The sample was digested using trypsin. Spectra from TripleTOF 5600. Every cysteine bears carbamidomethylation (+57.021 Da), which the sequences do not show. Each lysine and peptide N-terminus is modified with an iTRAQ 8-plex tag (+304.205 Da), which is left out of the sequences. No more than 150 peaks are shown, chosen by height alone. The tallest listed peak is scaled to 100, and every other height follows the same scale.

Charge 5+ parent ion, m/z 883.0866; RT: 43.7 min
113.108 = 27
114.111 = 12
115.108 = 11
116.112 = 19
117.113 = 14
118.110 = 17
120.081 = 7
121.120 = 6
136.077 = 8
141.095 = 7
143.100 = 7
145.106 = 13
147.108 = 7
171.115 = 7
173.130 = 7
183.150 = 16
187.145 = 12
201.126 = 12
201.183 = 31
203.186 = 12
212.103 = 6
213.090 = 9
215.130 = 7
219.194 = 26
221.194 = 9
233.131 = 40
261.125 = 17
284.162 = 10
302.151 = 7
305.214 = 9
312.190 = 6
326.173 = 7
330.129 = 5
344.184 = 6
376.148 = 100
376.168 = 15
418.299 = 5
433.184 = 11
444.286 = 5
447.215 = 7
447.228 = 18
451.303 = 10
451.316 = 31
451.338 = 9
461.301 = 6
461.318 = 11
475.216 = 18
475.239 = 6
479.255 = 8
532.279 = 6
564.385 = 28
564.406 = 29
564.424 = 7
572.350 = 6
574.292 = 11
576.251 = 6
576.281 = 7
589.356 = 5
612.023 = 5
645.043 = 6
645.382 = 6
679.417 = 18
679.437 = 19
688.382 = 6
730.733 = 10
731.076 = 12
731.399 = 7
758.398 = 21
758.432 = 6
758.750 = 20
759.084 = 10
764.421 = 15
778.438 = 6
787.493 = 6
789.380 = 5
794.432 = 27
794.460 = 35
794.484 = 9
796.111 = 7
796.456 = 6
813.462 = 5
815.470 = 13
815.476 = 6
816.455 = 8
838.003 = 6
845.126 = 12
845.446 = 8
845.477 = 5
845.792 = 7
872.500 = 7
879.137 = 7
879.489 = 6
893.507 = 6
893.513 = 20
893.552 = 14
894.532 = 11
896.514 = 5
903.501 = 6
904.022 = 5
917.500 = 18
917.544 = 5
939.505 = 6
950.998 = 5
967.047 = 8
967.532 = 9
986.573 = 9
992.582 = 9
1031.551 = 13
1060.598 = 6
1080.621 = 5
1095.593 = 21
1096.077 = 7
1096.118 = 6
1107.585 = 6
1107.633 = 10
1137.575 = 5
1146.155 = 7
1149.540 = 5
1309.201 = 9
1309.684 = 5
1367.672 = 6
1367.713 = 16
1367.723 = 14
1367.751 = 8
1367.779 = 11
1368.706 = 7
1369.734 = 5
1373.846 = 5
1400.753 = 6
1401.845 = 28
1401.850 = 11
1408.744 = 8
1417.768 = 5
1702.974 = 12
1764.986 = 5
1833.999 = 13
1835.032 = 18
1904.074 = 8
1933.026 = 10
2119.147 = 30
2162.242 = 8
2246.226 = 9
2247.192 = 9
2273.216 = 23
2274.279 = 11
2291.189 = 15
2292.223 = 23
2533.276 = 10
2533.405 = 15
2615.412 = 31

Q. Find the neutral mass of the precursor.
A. From (m/z − 1.00728) × 5 we get 4410.397 Da.

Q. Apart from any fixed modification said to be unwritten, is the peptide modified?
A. Yes. Modification entry: deamidation on N29.

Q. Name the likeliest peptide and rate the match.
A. RQPEGPKPGFMVEGATLETVTPIPYDVVN[+0.9840]DLK
Posterior probability: 98%

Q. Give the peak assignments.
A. 451.316 (y1); 564.406 (y2); 679.437 (y3); 794.460 (y4); 893.513 (y5); 992.582 (y6); 1107.633 (y7); 1367.723 (y9); 461.318 (b1); 815.470 (b4); 872.500 (b5); 1401.845 (b7); 1702.974 (b10); 1833.999 (b11); 917.500 (b11++); 612.023 (b11+++); 967.047 (b12++); 645.043 (b12+++); 1031.551 (b13++); 2119.147 (b14); 1095.593 (b15++); 730.733 (b15+++); 764.421 (b16+++); 2533.405 (b18); 845.126 (b18+++); 1417.768 (b21++); 572.350 (b2-NH3); 2273.216 (b16-H2O); 1309.201 (b19-NH3++); 1408.744 (b21-H2O++); 1373.846 (a7); 879.489 (precursor-H2O^5); 302.151 (internal-PGF); 312.190 (internal-TPI); 330.129 (internal-VN[+0.9840]D); 376.148 (internal-PYD); 475.216 (internal-PYDV); 136.077 (imm(Y)); 305.214 (whole tag); 113.108 (tag reporter); 114.111 (tag reporter); 115.108 (tag reporter); 116.112 (tag reporter); 117.113 (tag reporter); 118.110 (tag reporter); 121.120 (tag reporter); 645.382 (b12+++ isotope)